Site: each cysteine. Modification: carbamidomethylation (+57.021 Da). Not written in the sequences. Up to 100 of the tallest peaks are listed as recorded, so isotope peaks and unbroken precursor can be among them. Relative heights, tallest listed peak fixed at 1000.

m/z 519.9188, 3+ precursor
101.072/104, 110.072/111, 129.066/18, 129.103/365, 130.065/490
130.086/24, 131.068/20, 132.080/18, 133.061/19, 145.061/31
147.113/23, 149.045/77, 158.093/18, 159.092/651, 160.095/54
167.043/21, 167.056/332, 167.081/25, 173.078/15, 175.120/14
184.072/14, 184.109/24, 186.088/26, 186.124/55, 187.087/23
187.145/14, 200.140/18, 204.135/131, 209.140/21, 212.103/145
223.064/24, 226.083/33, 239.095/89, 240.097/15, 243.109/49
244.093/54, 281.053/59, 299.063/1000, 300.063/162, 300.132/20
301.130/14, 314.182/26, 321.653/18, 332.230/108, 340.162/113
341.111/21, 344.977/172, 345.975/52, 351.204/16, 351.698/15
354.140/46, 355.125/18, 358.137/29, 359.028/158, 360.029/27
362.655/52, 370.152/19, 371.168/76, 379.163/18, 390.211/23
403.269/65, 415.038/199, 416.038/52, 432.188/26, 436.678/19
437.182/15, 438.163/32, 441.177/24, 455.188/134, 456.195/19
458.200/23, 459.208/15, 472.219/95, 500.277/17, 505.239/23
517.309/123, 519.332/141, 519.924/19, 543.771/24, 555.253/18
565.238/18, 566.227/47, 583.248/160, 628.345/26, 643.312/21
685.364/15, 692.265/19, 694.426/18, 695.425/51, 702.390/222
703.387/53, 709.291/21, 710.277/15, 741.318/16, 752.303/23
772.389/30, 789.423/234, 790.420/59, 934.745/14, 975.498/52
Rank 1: PNQDQWSGQNAKGK (0.99)
Elemental formula: C65H100N22O23
Monoisotopic mass: 1556.7332 Da
Protein's organism: Homo sapiens
Precursor neutral mass: 1556.735 Da
Peak labels: 101.072 immonium Q; 129.103 y1-H2O; 130.086 y1-NH3; 147.113 y1; 159.092 immonium W; 160.095 immonium W 13C; 184.109 a2; 186.124 y2-H2O; 204.135 y2; 212.103 b2; 300.132 int. GQN; 314.182 int. NAK; 332.230 y3; 340.162 b3; 351.698 y7++; 358.137 int. NQD; 371.168 int. GQNA; 403.269 y4; 438.163 b4-NH3; 455.188 b4; 456.195 b4 13C; 500.277 y5-NH3; 517.309 y5; 543.771 y10-NH3++; 555.253 a5; 565.238 b5-H2O; 566.227 b5-NH3; 583.248 b5; 628.345 y6-NH3; 685.364 y7-NH3; 702.390 y7; 703.387 y7 13C; 752.303 b6-NH3; 772.389 y8-NH3; 789.423 y8; 790.420 y8 13C; 975.498 y9

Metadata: Source species: Homo sapiens. Sample conditions: material: ejaculated spermatozoa. Fragmentation | HCD.